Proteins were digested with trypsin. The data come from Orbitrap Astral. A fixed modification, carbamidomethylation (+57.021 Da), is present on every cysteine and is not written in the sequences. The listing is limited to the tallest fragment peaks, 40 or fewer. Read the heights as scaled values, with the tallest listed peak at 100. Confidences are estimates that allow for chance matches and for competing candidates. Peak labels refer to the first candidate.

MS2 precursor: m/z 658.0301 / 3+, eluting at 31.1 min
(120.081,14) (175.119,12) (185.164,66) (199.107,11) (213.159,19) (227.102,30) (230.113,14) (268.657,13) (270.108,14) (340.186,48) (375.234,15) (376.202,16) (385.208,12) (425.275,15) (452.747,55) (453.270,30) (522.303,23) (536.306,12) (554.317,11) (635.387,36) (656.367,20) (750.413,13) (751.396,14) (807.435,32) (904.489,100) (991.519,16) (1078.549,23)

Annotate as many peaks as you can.
120.081 imm F | 175.119 y1 | 185.164 a2 | 199.107 PE-CO internal | 213.159 b2 | 227.102 PE internal | 230.113 TQ internal | 270.108 PGD internal | 340.186 PEL internal | 375.234 y3 | 452.747 y8++ | 453.270 PELI internal | 522.303 y4 | 554.317 PELIT internal | 635.387 y5 | 750.413 y6 | 807.435 y7 | 904.489 y8 | 991.519 y9 | 1078.549 y10

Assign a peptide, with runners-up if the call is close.
IVPELITQSSPGDLFVTR
Match probability: 99%

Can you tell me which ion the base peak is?
The ion y8 gives the peak at m/z 904.489; it corresponds to the last 8 residues (PGDLFVTR), charge 1+.

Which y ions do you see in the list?
y1, y3, y4, y5, y6, y7, y8, y9 and y10.